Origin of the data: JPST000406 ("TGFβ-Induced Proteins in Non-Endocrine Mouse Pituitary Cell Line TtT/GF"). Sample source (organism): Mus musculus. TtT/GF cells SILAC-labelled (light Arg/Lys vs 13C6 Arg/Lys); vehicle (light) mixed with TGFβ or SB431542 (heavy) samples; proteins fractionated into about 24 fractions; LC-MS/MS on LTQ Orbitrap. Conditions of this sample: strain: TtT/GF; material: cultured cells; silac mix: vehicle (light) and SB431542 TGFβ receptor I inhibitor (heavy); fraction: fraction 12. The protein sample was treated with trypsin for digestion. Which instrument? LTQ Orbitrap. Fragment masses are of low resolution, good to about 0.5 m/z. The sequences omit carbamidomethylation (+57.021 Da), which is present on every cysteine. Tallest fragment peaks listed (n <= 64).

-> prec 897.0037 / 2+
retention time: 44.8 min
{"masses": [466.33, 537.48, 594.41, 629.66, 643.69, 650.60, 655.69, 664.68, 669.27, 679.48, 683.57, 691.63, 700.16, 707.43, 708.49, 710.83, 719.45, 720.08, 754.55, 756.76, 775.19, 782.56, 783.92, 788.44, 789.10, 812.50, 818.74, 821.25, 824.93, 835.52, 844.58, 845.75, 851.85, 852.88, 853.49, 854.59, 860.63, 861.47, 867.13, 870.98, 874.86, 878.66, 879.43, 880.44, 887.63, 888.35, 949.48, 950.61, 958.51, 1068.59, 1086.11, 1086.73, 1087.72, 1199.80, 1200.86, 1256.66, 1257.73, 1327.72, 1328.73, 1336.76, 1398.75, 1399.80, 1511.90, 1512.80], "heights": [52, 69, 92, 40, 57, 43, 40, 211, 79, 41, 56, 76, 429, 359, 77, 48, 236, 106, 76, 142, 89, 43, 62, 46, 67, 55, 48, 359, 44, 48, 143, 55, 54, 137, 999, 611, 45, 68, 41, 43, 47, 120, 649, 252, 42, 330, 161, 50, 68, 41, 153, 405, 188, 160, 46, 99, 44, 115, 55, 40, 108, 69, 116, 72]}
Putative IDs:
- LLETHIHNQGLAAIEK(+6): 0.99
Elemental formula: C73[13C]6H131N23O24
Monoisotopic mass: 1791.9939 Da
Explained intensity: 52%
Bond coverage: 13 of 15
Source protein: Cullin-1 (Cul1, Q9WTX6)
Protein positions: 339-354
Protein's organism: Mus musculus
Fragment matches:
mz,ion
466.33,y(4)
537.48,y(5)
594.41,b(5)
650.60,y(6)
664.68,b(12)^2+
679.48,a(6)
700.16,b(13)^2+
707.43,y(7) or b(6)
719.45,y(13)^2+
756.76,b(14)^2+
775.19,y(14)-18^2+
783.92,y(14)^2+
821.25,b(15)^2+
835.52,y(8)
844.58,b(7)
845.75,b(7) 13C
888.35,precursor-18^2+
949.48,y(9)
950.61,y(9) 13C
958.51,b(8)
1086.73,y(10)
1087.72,y(10) 13C
1199.80,y(11)
1200.86,y(11) 13C
1256.66,b(11)
1257.73,b(11) 13C
1327.72,b(12)
1328.73,b(12) 13C
1336.76,y(12)
1398.75,b(13)
1399.80,b(13) 13C
1511.90,b(14)
1512.80,b(14) 13C